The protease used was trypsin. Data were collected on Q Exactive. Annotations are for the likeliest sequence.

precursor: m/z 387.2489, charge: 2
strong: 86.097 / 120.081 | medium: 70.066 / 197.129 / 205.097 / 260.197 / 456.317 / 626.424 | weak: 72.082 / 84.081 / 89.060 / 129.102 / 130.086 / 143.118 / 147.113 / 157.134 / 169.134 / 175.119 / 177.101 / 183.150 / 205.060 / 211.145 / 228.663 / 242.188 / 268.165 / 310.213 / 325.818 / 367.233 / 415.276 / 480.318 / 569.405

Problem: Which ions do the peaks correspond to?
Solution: 147.113: y1 +K, 260.197: y2 +I, 456.317: y4 +PV, 228.663: y4 2+, 569.405: y5 +L, 626.424: y6 +G, 205.097: b2 +FG, 129.102: y1-H2O, 130.086: y1-NH3, 242.188: y2-H2O, 177.101: a2, 169.134: int(PV-CO), 183.150: int(LP-CO), 197.129: int(PV), 211.145: int(LP), 268.165: int(GLP), 310.213: int(LPV), 367.233: int(GLPV), 70.066: imm(P), 72.082: imm(V), 84.081: imm(K-NH3), 86.097: imm(L/I), 120.081: imm(F)

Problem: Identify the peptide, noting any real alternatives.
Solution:
1. FGLPVIK (confident)

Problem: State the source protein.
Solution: N-(5'-phosphoribosyl)anthranilate isomerase (trpF, A0ABX6EHL4, Methylocystis rosea), residues 108 to 114.

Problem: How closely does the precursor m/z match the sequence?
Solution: The theoretical m/z is 387.2496, which gives an error of -1.9 ppm.

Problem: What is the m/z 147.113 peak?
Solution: The peak at m/z 147.113 comes from y1, that is, the last residue (K), charge 1+.